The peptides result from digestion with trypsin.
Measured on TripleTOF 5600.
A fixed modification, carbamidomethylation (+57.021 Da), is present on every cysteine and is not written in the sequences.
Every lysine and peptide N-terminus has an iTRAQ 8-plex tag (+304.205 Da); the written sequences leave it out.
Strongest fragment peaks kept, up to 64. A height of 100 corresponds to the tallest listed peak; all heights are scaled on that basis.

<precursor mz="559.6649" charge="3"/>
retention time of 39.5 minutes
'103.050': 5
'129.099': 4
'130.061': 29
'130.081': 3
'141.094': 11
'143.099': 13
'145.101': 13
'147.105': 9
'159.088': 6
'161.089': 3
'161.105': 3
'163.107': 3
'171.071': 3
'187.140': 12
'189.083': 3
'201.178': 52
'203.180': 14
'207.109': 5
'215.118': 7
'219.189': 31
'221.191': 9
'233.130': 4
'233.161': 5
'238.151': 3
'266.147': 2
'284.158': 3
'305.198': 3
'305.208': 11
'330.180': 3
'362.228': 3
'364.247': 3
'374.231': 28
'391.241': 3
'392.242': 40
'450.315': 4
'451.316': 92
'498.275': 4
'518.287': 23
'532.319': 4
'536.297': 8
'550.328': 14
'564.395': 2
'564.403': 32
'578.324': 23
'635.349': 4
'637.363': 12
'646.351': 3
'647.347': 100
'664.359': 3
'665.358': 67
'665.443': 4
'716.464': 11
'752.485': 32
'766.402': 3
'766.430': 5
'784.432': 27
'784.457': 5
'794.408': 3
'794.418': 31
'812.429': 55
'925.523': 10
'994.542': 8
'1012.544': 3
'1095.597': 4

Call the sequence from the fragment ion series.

Neutral mass 1675.973 Da (precursor m/z 559.6649, 3+).

With water plus a proton (19.018) as the starting point, the y ladder from the C-terminus reads:
y1 451.316: +432.298 = K(+304.21)
y2 564.403: +113.087 = L/I
y3 665.443: +101.040 = T
y4 752.485: +87.042 = S
End of the y ladder to MH+: 924.50 = a stretch of undetermined residues

b fragments, read from the N-terminus, starting with one proton (1.007):
b1 392.242: +391.235 = S with the terminal +304.21
b2 578.324: +186.082 = W
b3 665.358: +87.034 = S
b4 812.429: +147.071 = F
b5 925.523: +113.094 = L/I
b6 1012.544: +87.021 = S
End of the b ladder to MH+ - H2O: 646.43 = a stretch of undetermined residues

The spectrum is assigned to SWSFISTLK, calculated mass 1675.976 Da. Telling L from I takes more than these masses.

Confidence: 99%
Peaks accounted for: {"a(1)": 364.247, "b(1)": 392.242, "y(1)": 451.316, "y(7)++": 550.328, "y(2)": 564.403, "b(2)": 578.324, "a(3)": 637.363, "b(3)-H2O": 647.347, "b(3)": 665.358, "y(3)": 665.443, "y(4)": 752.485, "a(4)": 784.432, "b(4)-H2O": 794.418, "b(4)": 812.429, "b(5)": 925.523, "b(6)-H2O": 994.542, "b(6)": 1012.544, "b(7)-H2O": 1095.597}